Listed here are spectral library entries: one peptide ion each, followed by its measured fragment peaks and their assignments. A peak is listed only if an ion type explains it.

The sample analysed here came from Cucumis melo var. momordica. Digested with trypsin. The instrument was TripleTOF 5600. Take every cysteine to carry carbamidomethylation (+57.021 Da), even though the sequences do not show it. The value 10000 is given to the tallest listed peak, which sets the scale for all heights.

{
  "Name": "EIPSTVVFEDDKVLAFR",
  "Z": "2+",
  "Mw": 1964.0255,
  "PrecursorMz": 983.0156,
  "mz": [120.083, 175.117, 215.140, 243.137, 385.209, 393.232, 484.279, 506.311, 609.323, 733.474, 769.908, 813.440, 848.501, 963.536, 974.025, 974.508, 1092.570, 1221.617, 1239.641, 1338.711, 1437.774, 1722.910, 1965.045],
  "int": [465, 465, 1044, 580, 814, 580, 465, 611, 770, 1160, 575, 460, 821, 1164, 580, 1049, 2803, 810, 6182, 5845, 1384, 10000, 3521],
  "assignment": ["F immonium", "y1", "a2", "b2", "int(PSTV)", "y3", "int(PSTVV)", "y4", "b6-H2O", "y6", "y13(2+)", "y14(2+)", "y7", "y8", "precursor-H2O(2+)", "precursor-NH3(2+)", "y9", "y10-H2O", "y10", "y11", "y12", "y15", "precursor"]
}
Conf.: 0.99

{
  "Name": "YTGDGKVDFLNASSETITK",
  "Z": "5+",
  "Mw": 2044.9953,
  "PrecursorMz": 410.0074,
  "mz": [102.055, 120.080, 136.075, 147.112, 237.124, 248.158, 265.114, 361.243, 462.286, 573.322, 622.273, 678.372, 719.328, 765.397, 836.378, 933.444, 965.452, 983.436],
  "int": [1775, 10000, 4246, 4504, 3896, 3384, 2129, 2561, 1227, 1735, 731, 3193, 1420, 2561, 3193, 710, 710, 3193],
  "assignment": ["E immonium", "F immonium", "Y immonium", "y1", "a2", "y2", "b2", "y3", "y4", "y5-H2O", "b6", "y6", "b14-H2O(2+)", "y7", "b8", "y9-NH3", "b9-H2O", "b9"]
}
Conf.: 0.99

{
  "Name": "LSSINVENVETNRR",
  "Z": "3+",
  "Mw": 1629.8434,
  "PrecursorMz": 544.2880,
  "mz": [173.128, 175.118, 183.112, 186.125, 201.123, 214.118, 228.135, 270.147, 288.155, 315.165, 402.201, 414.232, 498.253, 509.255, 529.281, 546.307, 658.326, 706.865, 707.357, 871.435, 888.466, 1000.488, 1017.505, 1099.557, 1116.574, 1213.595, 1230.619, 1343.701, 1412.718, 1430.731, 1499.759, 1517.766],
  "int": [2891, 228, 674, 249, 1539, 164, 117, 1216, 181, 229, 103, 124, 150, 1183, 292, 208, 233, 205, 272, 447, 262, 478, 185, 178, 1218, 285, 6233, 2087, 201, 10000, 916, 9595],
  "assignment": ["a2", "y1", "b2-H2O", "int(NV-CO)", "b2", "int(NV)", "int(IN)", "b3-H2O", "b3", "int(SIN)", "int(SSIN)", "int(SINV)", "b5-NH3", "y8(2+)", "y4-NH3", "y4", "y5-NH3", "y12-H2O(2+)", "y12-NH3(2+)", "y7-NH3", "y7", "y8-NH3", "y8", "y9-NH3", "y9", "y10-NH3", "y10", "y11", "y12-H2O", "y12", "y13-H2O", "y13"]
}
Conf.: 0.99

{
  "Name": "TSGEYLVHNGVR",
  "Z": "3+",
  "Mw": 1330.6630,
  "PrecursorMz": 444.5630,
  "mz": [136.076, 161.094, 228.101, 350.135, 479.270, 543.783, 570.271, 582.308, 615.812, 681.383, 794.469, 957.518, 1143.592],
  "int": [4655, 5746, 1552, 2032, 1859, 1264, 1314, 10000, 1552, 6226, 2490, 1571, 3734],
  "assignment": ["Y immonium", "a2", "b3-H2O", "int(GEY)", "y8(2+)", "y9(2+)", "b11-H2O(2+)", "y5", "y11(2+)", "y6", "y7", "y8", "y10"]
}
Conf.: 0.99

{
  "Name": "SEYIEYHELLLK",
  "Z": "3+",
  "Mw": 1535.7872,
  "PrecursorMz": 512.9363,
  "mz": [130.086, 136.076, 147.113, 189.088, 217.082, 265.117, 293.116, 380.140, 406.196, 522.790, 615.408, 915.528, 1026.569, 1044.585, 1157.659, 1303.684, 1320.710],
  "int": [1024, 3345, 3123, 10000, 4814, 682, 511, 852, 852, 1534, 1868, 3318, 769, 5728, 2556, 341, 5093],
  "assignment": ["y1-NH3", "Y immonium", "y1", "a2", "b2", "int(EY-CO)", "int(EY)", "b3", "int(EYI)", "y8(2+)", "y5", "y7", "y8-H2O", "y8", "y9", "y10-NH3", "y10"]
}
Conf.: 0.99

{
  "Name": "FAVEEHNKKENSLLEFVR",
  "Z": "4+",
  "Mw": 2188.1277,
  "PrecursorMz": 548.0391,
  "mz": [102.056, 120.081, 175.121, 191.118, 201.122, 219.112, 243.135, 257.158, 421.258, 532.294, 550.295, 590.293, 654.830, 663.383, 681.368, 776.479, 959.516, 977.535, 1065.534, 1083.570, 1106.584, 1194.600, 1234.682, 1326.633, 1509.749, 1871.971, 1954.016, 1971.041],
  "int": [315, 10000, 864, 3066, 549, 1588, 472, 315, 2595, 391, 6406, 315, 785, 8506, 1481, 600, 236, 782, 157, 157, 551, 157, 315, 157, 551, 315, 484, 3032],
  "assignment": ["E immonium", "F immonium", "y1", "a2", "int(SL)", "b2", "int(LE)", "y2-NH3", "y3", "y4-H2O", "y4", "b15(3+)", "b11-H2O(2+)", "y5", "y17(3+)", "y6", "y8-H2O", "y8", "b9-H2O", "b9", "y9", "b10-H2O", "y10", "b11", "b13-NH3", "y15", "y16-NH3", "y16"]
}
Conf.: 0.99